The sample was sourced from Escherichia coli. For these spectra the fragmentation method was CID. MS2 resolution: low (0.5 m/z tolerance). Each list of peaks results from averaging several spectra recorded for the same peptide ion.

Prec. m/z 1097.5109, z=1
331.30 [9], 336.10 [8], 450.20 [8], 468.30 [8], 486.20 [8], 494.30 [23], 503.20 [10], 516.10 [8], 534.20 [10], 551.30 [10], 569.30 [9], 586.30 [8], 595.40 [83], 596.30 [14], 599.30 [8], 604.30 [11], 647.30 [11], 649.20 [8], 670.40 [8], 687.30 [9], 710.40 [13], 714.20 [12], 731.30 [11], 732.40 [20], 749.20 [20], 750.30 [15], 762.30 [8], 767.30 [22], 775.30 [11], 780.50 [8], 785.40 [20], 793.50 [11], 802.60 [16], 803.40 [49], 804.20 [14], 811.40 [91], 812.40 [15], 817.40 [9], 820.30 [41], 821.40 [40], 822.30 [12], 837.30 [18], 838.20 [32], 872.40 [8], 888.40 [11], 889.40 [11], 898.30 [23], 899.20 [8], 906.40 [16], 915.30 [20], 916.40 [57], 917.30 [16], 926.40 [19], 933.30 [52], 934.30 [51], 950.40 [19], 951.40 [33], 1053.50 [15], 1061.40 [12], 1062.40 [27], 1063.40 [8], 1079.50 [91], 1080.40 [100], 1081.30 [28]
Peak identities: 331.30 [y3]; 494.30 [y4]; 503.20 [b5]; 586.30 [b6-H2O]; 595.40 [y5]; 596.30 [y5 M+1]; 604.30 [b6]; 710.40 [y6]; 749.20 [b7-H2O]; 767.30 [b7]; 811.40 [y7]; 812.40 [y7 M+1]; 820.30 [b8-H2O]; 838.20 [b8]; 926.40 [y8]; 933.30 [b9-H2O]; 951.40 [b9]; 1079.50 [precursor-H2O]
Possible identities:
* GNDTDTYALK 0.99
Cleavages seen: 8 of 9
Source protein: Flagellin (fliC, P04949)
Taxon: Escherichia coli
Order not shown by the fragments: G1-N2